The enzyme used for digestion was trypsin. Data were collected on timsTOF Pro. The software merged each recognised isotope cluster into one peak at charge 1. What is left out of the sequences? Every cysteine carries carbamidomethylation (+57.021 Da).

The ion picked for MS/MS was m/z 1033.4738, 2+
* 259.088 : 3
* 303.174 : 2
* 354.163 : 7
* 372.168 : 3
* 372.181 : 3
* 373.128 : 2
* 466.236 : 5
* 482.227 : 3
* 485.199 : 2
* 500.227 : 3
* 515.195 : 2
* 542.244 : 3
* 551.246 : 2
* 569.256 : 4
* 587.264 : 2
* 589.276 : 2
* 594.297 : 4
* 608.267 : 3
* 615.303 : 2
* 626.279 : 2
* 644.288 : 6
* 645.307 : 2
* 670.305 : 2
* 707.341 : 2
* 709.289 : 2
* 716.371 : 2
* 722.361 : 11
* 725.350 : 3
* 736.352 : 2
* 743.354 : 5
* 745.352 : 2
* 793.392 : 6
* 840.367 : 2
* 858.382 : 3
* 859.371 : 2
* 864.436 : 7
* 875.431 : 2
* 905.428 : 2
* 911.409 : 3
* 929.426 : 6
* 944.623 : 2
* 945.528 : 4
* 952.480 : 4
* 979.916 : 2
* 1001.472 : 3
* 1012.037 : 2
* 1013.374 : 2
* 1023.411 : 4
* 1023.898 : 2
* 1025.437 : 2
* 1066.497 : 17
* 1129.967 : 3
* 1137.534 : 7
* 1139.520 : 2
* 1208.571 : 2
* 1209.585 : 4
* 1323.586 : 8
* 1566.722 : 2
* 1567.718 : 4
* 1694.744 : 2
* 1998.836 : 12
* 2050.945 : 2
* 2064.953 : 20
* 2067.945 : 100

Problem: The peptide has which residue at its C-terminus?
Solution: Arginine, i.e. R.

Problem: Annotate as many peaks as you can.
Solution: 303.174: y2 +QR | 466.236: y3 +Y | 594.297: y4 +Q | 722.361: y5 +Q | 793.392: y6 +A | 864.436: y7 +A | 1066.497: y9 +N(deam)S | 1137.534: y10 +A | 1208.571: y11 +A | 1323.586: y12 +D | 1566.722: y15 +SGV | 1694.744: y16 +Q | 259.088: b2 +EE | 372.181: b3 +L | 500.227: b4 +Q | 587.264: b5 +S | 644.288: b6 +G | 743.354: b7 +V | 858.382: b8 +D | 929.426: b9 +A | 354.163: b3-H2O | 482.227: b4-H2O | 569.256: b5-H2O | 626.279: b6-H2O | 725.350: b7-H2O | 840.367: b8-H2O | 911.409: b9-H2O | 1567.718: y15 M+1

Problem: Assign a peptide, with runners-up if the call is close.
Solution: EELQSGVDAAN(deam)SAAQQYQR [95%]